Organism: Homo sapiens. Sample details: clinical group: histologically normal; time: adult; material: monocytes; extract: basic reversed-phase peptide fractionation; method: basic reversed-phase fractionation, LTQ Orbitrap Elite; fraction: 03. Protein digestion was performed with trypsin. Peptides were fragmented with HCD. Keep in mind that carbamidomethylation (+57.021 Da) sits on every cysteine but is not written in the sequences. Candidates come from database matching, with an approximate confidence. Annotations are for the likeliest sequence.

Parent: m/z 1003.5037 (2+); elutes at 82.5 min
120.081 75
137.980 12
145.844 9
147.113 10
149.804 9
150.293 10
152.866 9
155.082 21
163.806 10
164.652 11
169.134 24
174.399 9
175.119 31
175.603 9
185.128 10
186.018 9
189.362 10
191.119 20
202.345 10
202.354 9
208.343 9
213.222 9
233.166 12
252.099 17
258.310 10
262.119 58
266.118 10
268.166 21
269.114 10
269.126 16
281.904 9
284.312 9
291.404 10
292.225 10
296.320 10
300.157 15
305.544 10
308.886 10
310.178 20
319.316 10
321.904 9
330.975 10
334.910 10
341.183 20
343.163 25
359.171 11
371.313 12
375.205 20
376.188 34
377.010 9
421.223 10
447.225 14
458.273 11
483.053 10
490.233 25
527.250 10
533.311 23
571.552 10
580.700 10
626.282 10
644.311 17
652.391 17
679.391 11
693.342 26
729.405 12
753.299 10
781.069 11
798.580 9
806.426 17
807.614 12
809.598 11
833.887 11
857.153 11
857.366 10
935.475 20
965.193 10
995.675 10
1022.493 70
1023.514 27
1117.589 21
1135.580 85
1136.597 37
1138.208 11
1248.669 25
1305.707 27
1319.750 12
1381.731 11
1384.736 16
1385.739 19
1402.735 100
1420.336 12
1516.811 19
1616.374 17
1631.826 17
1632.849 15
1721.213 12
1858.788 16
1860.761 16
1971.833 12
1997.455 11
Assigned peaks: 1402.74 (y13) | 1135.58 (y10) | 120.08 (imm. F) | 1022.49 (y9) | 262.12 (b2) | 376.19 (FLD internal) | 175.12 (y1) | 1305.71 (y12) | 693.34 (y6) | 490.23 (b4) | 1248.67 (y11) | 343.16 (LDN internal) | 533.31 (y5) | 268.17 (PGI internal) | 1117.59 (y10-H2O) | 935.48 (y8) | 375.21 (b3) | 1385.74 (y13-NH3) | 1516.81 (y14) | 806.43 (y7) | 1631.83 (y15) | 269.13 (NPG internal) | 1384.74 (y13-H2O) | 458.27 (y4-H2O)
Best match: [+43.0058]-AFLDNPGILSELCGTLSR (confidence 99%)
Chemical formula: C86H140N24O29S
Precursor mass error: -0.5 ppm
Explained intensity: 46%
Cleavages seen: 13 of 17
Source protein: Armadillo repeat-containing protein 6 (ARMC6, Q6NXE6)